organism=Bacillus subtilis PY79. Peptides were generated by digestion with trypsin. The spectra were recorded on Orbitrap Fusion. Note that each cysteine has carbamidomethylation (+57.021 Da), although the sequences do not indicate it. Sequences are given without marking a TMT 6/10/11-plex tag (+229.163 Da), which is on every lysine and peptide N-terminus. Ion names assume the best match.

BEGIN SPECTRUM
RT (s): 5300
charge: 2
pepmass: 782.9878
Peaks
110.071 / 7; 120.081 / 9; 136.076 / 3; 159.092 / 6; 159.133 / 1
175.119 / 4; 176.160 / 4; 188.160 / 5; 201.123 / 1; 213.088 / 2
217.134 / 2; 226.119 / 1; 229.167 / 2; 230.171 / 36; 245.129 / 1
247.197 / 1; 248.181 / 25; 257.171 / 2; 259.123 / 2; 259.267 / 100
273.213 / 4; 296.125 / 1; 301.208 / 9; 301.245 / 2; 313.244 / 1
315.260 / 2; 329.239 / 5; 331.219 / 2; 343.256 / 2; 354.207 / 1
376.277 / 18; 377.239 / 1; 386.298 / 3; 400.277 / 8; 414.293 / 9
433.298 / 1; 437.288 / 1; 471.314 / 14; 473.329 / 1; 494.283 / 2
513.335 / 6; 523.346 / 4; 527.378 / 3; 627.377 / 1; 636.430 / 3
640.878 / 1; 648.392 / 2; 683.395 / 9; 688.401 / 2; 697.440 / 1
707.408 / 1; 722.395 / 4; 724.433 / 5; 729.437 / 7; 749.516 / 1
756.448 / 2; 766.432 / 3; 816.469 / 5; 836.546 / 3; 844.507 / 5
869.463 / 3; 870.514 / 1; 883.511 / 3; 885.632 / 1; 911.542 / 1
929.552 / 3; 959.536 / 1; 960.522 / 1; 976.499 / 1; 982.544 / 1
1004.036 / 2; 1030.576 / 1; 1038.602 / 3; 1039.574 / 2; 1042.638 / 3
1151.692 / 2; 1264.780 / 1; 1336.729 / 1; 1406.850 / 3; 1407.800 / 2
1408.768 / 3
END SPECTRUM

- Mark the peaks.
  376.277 → y1+ +K
523.346 → y2+ +F
636.430 → y3+ +L
749.516 → y4+ +L
836.546 → y5+ +S
1038.602 → y7+ +SD
1151.692 → y8+ +I
1264.780 → y9+ +I
301.208 → b1+ +A
414.293 → b2+ +I
527.378 → b3+ +I
729.437 → b5+ +SD
816.469 → b6+ +S
929.552 → b7+ +L
1042.638 → b8+ +L
911.542 → b7-H2O+
273.213 → a1+
386.298 → a2+
120.081 → F immonium
230.171 → intact tag

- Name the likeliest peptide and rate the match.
  AIISDSLLFK
Confidence in the match: 0.99
Competing matches: none

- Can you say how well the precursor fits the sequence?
  The error is -2.0 ppm, given a calculated m/z of 782.9894.

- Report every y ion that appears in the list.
  y1, y2, y3, y4, y5, y7, y8 and y9.

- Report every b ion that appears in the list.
  b1, b2, b3, b5, b6, b7 and b8.